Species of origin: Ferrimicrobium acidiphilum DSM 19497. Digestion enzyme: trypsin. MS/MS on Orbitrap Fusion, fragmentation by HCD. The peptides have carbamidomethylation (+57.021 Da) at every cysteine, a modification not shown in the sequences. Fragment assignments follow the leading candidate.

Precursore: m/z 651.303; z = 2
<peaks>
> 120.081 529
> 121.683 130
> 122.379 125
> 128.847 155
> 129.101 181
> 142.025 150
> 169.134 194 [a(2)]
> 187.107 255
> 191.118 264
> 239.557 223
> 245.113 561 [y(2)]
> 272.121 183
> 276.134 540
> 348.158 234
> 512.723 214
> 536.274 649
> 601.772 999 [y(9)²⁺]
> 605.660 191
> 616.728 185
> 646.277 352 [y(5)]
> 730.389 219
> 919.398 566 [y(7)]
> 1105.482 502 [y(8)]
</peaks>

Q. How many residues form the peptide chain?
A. 10 residues long.

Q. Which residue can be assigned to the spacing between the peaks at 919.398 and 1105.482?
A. Gap 186.084: tryptophan (W), residue mass 186.079.

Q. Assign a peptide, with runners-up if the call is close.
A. VPWCIYTHPE (confidence 0.99)

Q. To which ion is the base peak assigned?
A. That's y(9)²⁺ at m/z 601.772, in other words the last 9 residues (PWCIYTHPE), charge 2+.

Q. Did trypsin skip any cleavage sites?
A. Missed cleavages: none.

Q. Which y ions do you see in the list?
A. y2, y5, y7, y8 and y9.